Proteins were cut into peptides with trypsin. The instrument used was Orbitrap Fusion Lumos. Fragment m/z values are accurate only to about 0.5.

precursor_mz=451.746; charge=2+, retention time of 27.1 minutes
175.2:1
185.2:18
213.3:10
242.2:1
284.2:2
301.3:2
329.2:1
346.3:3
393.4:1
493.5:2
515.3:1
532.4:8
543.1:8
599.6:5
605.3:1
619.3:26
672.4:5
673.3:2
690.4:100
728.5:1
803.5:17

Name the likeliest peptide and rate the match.
VLASWNGR
Reliability: confident, 99%

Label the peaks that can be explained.
175.2 → y1
346.3 → y3
532.4 → y4
619.3 → y5
690.4 → y6
803.5 → y7
213.3 → b2
284.2 → b3
728.5 → b7
672.4 → y6-H2O
185.2 → a2